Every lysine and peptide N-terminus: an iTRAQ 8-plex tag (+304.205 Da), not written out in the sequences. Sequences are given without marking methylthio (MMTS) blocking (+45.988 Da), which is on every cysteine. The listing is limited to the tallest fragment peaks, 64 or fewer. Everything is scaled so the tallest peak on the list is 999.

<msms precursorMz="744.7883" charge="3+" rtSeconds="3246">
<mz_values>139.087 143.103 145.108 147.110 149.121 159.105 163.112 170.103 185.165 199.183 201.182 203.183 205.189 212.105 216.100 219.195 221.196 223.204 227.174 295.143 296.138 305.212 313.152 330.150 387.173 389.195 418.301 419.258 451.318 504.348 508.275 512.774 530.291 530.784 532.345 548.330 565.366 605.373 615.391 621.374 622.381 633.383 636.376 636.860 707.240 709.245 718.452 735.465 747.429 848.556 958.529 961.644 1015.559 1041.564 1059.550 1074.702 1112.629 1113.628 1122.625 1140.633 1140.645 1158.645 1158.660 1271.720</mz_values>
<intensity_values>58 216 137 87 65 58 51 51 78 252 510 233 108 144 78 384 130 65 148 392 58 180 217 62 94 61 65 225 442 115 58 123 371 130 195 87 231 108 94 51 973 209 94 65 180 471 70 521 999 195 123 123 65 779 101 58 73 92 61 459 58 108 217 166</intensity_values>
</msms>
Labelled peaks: 451.32 is y1, 565.37 is y2, 622.38 is y3, 735.47 is y4, 848.56 is y5, 961.64 is y6, 1074.70 is y7, 605.37 is y14^3+, 419.26 is b1, 532.35 is b2, 633.38 is b3, 747.43 is b4, 958.53 is b6, 1158.65 is b8, 1271.72 is b9, 548.33 is y2-NH3, 718.45 is y4-NH3, 1041.56 is b7-H2O, 1140.63 is b8-H2O, 504.35 is a2, 199.18 is internal II-CO, 216.10 is internal TN, 227.17 is internal II, 295.14 is internal TNP-H2O, 313.15 is internal TNP, 305.21 is whole tag
Proposed peptides:
1. NLTNPNTVIILIGNK - very high, 99%
Mods: only the fixed ones
Calculated mass: 2231.3463 Da
Precursor error: -1.4 ppm
Explained intensity: 60%
Protein match: Ras-related protein Rab-14 (RAB14, P61106)
Residues: 111-125
Order not shown by the fragments: P5-N6, T7-V8

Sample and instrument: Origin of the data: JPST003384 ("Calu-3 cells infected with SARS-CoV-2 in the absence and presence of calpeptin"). Material from Homo sapiens was analysed. Digestion of the proteins employed trypsin. MS instrument: TripleTOF 5600.